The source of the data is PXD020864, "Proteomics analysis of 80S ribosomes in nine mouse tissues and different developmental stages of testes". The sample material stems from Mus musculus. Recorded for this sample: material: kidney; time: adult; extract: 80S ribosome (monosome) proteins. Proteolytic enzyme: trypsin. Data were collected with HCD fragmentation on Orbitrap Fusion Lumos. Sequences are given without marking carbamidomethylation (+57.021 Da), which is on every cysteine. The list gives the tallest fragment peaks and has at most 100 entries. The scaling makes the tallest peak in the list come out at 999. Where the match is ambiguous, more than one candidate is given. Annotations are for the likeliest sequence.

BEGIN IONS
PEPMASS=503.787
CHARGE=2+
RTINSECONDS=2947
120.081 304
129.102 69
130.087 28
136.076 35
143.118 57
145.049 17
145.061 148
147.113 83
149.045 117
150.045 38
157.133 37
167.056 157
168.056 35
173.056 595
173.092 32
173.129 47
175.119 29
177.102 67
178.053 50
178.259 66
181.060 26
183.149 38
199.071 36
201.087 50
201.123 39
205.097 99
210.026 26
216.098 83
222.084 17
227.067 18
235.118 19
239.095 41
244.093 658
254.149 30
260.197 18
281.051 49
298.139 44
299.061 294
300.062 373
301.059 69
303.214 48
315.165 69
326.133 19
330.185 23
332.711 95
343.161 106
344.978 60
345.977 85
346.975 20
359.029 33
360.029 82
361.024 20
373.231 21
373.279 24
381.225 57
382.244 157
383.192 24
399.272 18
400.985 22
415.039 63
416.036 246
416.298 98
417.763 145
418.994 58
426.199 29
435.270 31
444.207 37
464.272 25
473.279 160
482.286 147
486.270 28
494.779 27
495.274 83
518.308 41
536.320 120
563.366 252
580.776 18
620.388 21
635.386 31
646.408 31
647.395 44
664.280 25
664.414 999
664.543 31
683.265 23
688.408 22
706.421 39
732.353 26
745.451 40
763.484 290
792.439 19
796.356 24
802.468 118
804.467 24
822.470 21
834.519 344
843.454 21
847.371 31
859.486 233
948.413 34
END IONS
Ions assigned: imm F (120.081), y1-H2O (129.102), y1-NH3 (130.087), a1 (145.061), y1 (147.113), b1 (173.056), internal VT-CO (173.129), internal VT (201.123), a2 (216.098), b2 (244.093), y2 (303.214), a3 (315.165), y5(2+) (332.711), b3 (343.161), y6(2+) (382.244), y3-NH3 (399.272), y3 (416.298), y7(2+) (417.763), b4-H2O (426.199), b4 (444.207), parent-H2O(2+) (494.779), parent-NH3(2+) (495.274), internal TFLR (518.308), y4 (563.366), y5-H2O (646.408), y5 (664.414), y6 (763.484), y7 (834.519)
Peptide: (carb)-EAVTFLRK (probable, 90%)
Modifications: carbamylation on the N-terminus
Chemical formula: C45H75N13O13
Monoisotopic mass: 1005.5607 Da
Intensity explained: 54%
Cleavages seen: 7 of 7
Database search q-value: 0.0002
Source protein: Dihydrolipoyllysine-residue succinyltransferase component of 2-oxoglutarate dehydrogenase complex, mitochondrial (Dlst, Q9D2G2)